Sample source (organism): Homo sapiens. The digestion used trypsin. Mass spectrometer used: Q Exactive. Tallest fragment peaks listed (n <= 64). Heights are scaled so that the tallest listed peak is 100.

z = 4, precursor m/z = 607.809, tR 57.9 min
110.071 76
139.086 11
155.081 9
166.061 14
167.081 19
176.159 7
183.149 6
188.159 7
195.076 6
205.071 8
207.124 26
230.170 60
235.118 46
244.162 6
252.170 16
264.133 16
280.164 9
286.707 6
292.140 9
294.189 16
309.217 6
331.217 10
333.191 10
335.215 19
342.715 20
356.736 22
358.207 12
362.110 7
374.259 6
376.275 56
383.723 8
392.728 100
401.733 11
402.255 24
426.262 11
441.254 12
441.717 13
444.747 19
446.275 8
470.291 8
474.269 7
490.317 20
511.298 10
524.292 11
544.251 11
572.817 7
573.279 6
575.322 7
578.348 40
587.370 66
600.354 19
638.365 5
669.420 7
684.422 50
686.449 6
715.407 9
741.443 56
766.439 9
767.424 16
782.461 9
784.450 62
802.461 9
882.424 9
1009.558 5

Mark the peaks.
- y1 +K[+229.1629], 376.275
- y2 +N, 490.317
- y3 +P, 587.370
- y3(2+), 294.189
- y4 +P, 684.422
- y4(2+), 342.715
- y5 +G, 741.443
- b2(2+) +[+229.1629]-RT, 244.162
- b5 +LS[+79.9663]D, 882.424
- b5(2+), 441.717
- b2-NH3, 470.291
- b4-H3PO4, 669.420
- b4-H3PO4(2+), 335.215
- b5-H3PO4, 784.450
- b5-H3PO4(2+), 392.728
- b6-H3PO4(2+), 441.254
- b8-H3PO4(2+), 573.279
- internal-GP, 155.081
- internal-PH-CO, 207.124
- internal-PH, 235.118
- internal-PHG, 292.140
- internal-PPS[+79.9663], 362.110
- immonium H, 110.071
- tag ion, 230.170

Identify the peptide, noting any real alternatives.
{"[+229.1629]-RTLS[+79.9663]DPPS[+79.9663]PLPHGPPNK[+229.1629]": "98%"}

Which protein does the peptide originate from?
Arf-GAP with SH3 domain, ANK repeat and PH domain-containing protein 1 (ASAP1, Q9ULH1), residues 836 to 852.

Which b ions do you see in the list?
b2 and b5.

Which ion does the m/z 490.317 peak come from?
m/z 490.317 is due to y2, that is, the last 2 residues (NK), charge 1+.

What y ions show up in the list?
y1, y2, y3, y4 and y5.